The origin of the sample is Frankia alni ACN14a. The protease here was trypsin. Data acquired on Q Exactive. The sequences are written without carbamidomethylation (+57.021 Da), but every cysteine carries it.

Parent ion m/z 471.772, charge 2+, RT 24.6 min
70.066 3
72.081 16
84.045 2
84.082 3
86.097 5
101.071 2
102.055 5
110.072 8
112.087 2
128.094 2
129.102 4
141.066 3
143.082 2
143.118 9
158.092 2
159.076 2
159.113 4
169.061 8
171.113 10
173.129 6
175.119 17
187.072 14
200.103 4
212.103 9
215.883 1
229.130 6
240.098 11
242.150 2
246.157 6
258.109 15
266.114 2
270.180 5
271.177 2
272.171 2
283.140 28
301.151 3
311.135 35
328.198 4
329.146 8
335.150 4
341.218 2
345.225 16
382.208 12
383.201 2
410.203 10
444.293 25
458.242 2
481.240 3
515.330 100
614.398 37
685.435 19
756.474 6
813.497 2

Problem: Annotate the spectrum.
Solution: 175.119 [y1 +R]; 246.157 [y2 +A]; 345.225 [y3 +V]; 444.293 [y4 +V]; 515.330 [y5 +A]; 614.398 [y6 +V]; 685.435 [y7 +A]; 756.474 [y8 +A]; 813.497 [y9 +G]; 187.072 [b2 +EG]; 258.109 [b3 +A]; 329.146 [b4 +A]; 158.092 [y1-NH3]; 229.130 [y2-NH3]; 328.198 [y3-NH3]; 169.061 [b2-H2O]; 240.098 [b3-H2O]; 311.135 [b4-H2O]; 410.203 [b5-H2O]; 481.240 [b6-H2O]; 102.055 [a1]; 159.076 [a2]; 301.151 [a4]; 143.082 [AA internal]; 143.118 [AV-CO internal]; 171.113 [AV internal]; 200.103 [GAA internal]; 242.150 [AAV internal]; 270.180 [VAV internal]; 341.218 [AVAV internal]; 72.081 [immonium V]; 84.045 [immonium E-H2O]; 112.087 [immonium R-NH3]

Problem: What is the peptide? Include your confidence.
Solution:
* EGAAVAVVAR (confidence 0.99)

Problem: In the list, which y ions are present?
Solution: y1, y2, y3, y4, y5, y6, y7, y8 and y9.

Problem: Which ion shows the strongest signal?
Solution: Identity of m/z 515.330: y5 - the last 5 residues (AVVAR), charge 1+.

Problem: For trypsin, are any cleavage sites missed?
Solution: No missed sites.

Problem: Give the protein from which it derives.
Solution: Short-chain acyl dehydrogenase (FRAAL3971, Q0RIQ4), residues 33 to 42.